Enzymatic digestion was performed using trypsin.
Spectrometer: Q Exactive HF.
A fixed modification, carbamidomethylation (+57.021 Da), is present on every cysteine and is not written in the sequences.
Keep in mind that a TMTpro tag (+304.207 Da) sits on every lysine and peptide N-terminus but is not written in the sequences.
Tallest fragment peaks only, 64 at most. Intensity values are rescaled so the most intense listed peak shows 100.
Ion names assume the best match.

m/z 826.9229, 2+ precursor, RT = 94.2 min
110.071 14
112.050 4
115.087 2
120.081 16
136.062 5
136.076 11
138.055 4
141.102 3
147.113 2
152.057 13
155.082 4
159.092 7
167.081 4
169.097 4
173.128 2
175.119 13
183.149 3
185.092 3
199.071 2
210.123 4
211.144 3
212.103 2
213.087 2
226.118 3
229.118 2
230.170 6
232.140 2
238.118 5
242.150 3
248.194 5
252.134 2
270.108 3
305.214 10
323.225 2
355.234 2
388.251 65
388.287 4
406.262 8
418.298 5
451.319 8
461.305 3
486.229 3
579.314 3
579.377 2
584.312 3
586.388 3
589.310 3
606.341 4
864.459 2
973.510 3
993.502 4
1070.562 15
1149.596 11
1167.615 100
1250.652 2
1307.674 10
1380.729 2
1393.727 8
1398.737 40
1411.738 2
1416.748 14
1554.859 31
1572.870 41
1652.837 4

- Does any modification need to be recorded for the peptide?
  Yes, record phosphorylation on T1.

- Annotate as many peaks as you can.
  159.092 = immonium W, 175.119 = y1, 252.134 = PPG internal, 305.214 = intact tag, 486.229 = b1, 579.314 = PPGEVV internal, 584.312 = y10²⁺, 589.310 = y4, 973.510 = y8, 1070.562 = y9, 1149.596 = y10-H2O, 1167.615 = y10, 1652.837 = parent

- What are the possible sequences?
  - T[Phospho]PPGEVVWVER (confidence 99%)